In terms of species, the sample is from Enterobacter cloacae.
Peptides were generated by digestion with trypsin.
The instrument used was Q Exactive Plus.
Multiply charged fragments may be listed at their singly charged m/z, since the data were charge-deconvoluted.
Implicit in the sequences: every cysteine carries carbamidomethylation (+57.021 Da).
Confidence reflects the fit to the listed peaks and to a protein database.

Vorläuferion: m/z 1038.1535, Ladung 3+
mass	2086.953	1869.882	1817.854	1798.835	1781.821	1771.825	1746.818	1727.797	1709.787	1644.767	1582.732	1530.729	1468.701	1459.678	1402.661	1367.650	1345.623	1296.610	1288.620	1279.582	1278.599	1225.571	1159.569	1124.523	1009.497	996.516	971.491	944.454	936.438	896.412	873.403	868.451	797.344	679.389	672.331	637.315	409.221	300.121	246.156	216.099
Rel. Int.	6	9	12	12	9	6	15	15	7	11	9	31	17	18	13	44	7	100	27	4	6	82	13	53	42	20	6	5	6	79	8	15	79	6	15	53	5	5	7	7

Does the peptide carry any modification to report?
Negative.

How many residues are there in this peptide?
The peptide is 29 residues long.

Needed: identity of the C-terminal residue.
R, that is, arginine.

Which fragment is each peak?
1296.610 y(11), 1225.571 y(10), 797.344 y(6), 896.412 y(7), 637.315 y(5), 1124.523 y(9), 1367.650 y(12), 1009.497 y(8), 1530.729 b(15), 1288.620 b(11), 996.516 b(9), 1459.678 b(14), 1468.701 y(13), 672.331 b(6), 1727.797 b(17)-H2O, 868.451 b(8), 1159.569 b(10), 1402.661 b(13), 1798.835 b(18)-H2O, 1644.767 b(16), 1869.882 b(19)-H2O, 1582.732 y(14), 873.403 b(17)^2, 246.156 y(2), 216.099 int NT, 1345.623 b(12), 679.389 int PTRPVQ, 1278.599 y(11)-H2O, 2086.953 b(21)-NH3, 300.121 b(3)-H2O, 409.221 y(3), 944.454 b(19)^2, 1279.582 y(11)-NH3

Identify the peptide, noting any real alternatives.
TTDPTRPVQYEGGGANTAATDIVCPMYAR [confident]

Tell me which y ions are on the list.
y2, y3, y5, y6, y7, y8, y9, y10, y11, y12, y13 and y14.

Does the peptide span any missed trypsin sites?
Count: 0.

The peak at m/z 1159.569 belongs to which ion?
Peak m/z 1159.569 -> b(10): the first 10 residues (TTDPTRPVQY), charge 1+.

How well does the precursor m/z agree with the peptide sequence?
Referenced to the computed m/z of 1038.1536, the error is -0.1 ppm.